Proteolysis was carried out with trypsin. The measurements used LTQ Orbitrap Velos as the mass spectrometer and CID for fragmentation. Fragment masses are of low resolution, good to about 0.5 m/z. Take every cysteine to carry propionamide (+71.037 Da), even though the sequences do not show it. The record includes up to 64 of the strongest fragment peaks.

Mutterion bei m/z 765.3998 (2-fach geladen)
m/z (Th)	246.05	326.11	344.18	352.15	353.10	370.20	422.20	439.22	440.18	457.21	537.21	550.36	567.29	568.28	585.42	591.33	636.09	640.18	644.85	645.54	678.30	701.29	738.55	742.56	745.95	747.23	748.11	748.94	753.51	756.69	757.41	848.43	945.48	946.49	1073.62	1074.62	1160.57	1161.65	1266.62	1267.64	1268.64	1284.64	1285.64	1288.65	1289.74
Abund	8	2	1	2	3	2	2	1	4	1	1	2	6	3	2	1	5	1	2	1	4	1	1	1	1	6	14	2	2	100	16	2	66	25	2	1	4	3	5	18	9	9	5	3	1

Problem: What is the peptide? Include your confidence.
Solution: QIQSKPGLSTEDAR 99%

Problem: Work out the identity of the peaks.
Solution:
y2	246.05
b3-H2O	352.15
b3-NH3	353.10
b3	370.20
b4-H2O	439.22
b4-NH3	440.18
b4	457.21
b5-H2O	567.29
y12++	644.85
y6	678.30
precursor-H2O++	756.69
y8	848.43
y9	945.48
y9 isotope	946.49
y11	1160.57
y11 isotope	1161.65
b12-H2O	1266.62
b12-NH3	1267.64
b12-NH3 isotope	1268.64
b12	1284.64
b12 isotope	1285.64
y12	1288.65
y12 isotope	1289.74

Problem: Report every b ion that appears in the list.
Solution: b3, b4 and b12.

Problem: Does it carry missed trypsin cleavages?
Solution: Count: 0.

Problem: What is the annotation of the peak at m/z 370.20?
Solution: Ion b3 is the peak at m/z 370.20: the first 3 residues (QIQ), charge 1+.

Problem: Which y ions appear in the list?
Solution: y2, y6, y8, y9, y11 and y12.